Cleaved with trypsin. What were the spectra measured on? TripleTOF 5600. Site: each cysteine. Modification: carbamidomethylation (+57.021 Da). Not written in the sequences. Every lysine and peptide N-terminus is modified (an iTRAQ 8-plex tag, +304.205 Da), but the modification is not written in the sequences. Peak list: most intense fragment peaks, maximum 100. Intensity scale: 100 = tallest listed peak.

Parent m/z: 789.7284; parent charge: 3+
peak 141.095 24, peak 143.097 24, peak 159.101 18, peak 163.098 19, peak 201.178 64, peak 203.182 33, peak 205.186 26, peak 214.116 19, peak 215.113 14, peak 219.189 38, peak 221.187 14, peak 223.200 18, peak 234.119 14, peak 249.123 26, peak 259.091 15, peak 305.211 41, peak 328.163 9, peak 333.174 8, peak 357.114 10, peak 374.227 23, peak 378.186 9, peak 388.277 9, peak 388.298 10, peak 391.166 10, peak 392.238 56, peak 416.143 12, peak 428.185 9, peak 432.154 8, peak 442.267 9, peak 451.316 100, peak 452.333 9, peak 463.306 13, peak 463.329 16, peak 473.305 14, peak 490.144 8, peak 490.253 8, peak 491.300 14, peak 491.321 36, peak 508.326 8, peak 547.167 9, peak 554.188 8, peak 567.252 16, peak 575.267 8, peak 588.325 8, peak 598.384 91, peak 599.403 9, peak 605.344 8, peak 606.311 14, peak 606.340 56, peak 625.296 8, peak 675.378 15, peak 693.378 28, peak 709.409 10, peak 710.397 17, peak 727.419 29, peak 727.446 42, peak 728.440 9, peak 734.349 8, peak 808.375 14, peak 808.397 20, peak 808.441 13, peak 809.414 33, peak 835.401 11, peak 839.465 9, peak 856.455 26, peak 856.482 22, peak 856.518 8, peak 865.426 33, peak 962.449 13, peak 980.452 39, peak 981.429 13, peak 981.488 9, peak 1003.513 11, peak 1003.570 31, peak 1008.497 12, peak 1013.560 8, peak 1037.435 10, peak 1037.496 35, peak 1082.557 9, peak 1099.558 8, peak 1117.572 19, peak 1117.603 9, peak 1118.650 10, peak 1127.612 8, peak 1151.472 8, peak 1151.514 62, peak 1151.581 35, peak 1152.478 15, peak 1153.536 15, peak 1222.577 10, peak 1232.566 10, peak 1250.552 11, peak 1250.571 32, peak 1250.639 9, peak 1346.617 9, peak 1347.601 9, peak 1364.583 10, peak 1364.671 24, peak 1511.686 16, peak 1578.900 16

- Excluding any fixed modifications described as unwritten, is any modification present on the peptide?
  No, there is none to report.

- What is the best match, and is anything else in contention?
  SVDSDGDGNVNFEEFK
Estimated confidence: confident
Lower-ranked matches: none

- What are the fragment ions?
  451.32 y1, 598.38 y2, 1151.51 b9, 392.24 b1, 606.34 b3, 305.21 tag ion, 980.45 b7, 491.32 b2, 865.43 b6, 1250.57 b10, 727.42 y3, 693.38 b4, 856.48 y4, 808.40 b5, 1117.57 y6, 710.40 y3-NH3, 1511.69 b12, 473.31 b2-H2O, 962.45 b7-H2O, 1232.57 b10-H2O, 709.41 y3-H2O, 1222.58 a10, 1347.60 b11-NH3, 1346.62 b11-H2O, 328.16 int. NVN, 1099.56 y6-H2O, 588.33 b3-H2O

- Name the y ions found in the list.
  y1, y2, y3, y4 and y6.

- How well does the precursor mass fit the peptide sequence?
  That is an error of +6.2 ppm, since the calculated m/z is 789.7235.